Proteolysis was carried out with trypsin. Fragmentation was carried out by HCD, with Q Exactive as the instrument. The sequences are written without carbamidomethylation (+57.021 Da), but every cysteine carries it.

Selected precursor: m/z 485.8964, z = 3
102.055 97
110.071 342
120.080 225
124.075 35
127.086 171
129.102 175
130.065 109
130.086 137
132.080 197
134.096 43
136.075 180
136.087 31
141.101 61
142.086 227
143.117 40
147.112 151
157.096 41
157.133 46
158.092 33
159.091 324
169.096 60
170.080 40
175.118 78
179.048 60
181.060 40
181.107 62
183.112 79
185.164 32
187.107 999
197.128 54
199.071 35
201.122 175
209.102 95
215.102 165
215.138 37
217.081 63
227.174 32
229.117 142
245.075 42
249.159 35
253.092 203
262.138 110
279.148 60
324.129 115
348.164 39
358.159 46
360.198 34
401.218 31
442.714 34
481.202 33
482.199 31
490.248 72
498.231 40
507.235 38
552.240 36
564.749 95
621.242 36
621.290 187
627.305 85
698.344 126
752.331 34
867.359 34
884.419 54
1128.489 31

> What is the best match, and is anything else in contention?
DVLDEWAHDIDK - 99%

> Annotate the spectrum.
y1 = 147.112, y2 = 262.138, y4 = 490.248, y5 = 627.305, y6 = 698.344, y7 = 884.419, y7(2+) = 442.714, y8(2+) = 507.235, y9 = 1128.489, y9(2+) = 564.749, y10(2+) = 621.290, b2 = 215.102, y1-18 = 129.102, y1-17 = 130.086, y8-18(2+) = 498.231, a2 = 187.107, int AH-28 = 181.107, int LD-28 = 201.122, int AH = 209.102, int DE-28 = 217.081, int LD = 229.117, int DE = 245.075, int HD = 253.092, int AHD = 324.129, int LDE = 358.159, int HDID = 481.202, imm(E) = 102.055, imm(H) = 110.071, imm(W) = 159.091

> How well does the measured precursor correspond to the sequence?
From the calculated m/z, 485.8965, an error of -0.3 ppm follows.

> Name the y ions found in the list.
y1, y2, y4, y5, y6, y7, y8, y9 and y10.

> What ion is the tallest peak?
The peak at m/z 187.107 is the ion a2, which here means the first 2 residues (DV), charge 1+, minus CO.